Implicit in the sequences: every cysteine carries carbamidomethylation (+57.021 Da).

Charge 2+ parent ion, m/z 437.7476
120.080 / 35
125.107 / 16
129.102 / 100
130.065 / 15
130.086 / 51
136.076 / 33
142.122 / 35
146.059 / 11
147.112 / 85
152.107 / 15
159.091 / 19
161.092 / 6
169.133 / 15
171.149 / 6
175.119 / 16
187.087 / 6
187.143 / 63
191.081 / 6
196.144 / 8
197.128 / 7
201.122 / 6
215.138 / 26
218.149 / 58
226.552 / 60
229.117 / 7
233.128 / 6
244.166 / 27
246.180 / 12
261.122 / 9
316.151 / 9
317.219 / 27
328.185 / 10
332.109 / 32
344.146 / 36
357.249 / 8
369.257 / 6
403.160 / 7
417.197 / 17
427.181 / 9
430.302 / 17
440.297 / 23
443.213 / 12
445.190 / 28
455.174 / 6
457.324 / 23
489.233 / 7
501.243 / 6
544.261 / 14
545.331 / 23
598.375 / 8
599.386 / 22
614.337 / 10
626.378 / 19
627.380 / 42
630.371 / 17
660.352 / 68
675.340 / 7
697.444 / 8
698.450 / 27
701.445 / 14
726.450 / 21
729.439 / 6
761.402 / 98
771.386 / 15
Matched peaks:
y1: 147.112
y2: 218.149
y3: 317.219
y4: 430.302
y5: 545.331
y6: 660.352
y7: 761.402
b2: 215.138
b4: 445.190
y1-H2O: 129.102
y1-NH3: 130.086
y2-NH3: 201.122
b2-H2O: 197.128
b4-H2O: 427.181
a2: 187.143
a4: 417.197
int DLV: 328.185
int TDD: 332.109
int DDL: 344.146
int DDLV: 443.213
Matches: {"LTDDLVAK": "confident"}
Calculated monoisotopic mass: 873.4807 Da
Precursor mass error: -0.1 ppm
Bonds covered: 7 of 7
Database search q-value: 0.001
Protein match: SLH domain-containing protein (CBS1_02230, A0ABX5QR12)
Protein positions: 517-524
Taxon: Fervidobacterium changbaicum
Neutral mass: 873.481 Da
Order taken from the database: none

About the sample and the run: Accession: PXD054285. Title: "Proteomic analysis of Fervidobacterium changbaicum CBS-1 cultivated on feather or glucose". Sample origin: Fervidobacterium changbaicum. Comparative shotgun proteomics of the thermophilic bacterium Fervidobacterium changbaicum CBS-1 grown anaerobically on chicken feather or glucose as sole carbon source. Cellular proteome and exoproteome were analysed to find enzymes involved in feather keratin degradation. Sample details: strain: CBS-1; genome: CP026721. Protease for the digest: trypsin. Instrument = Orbitrap Exploris 480.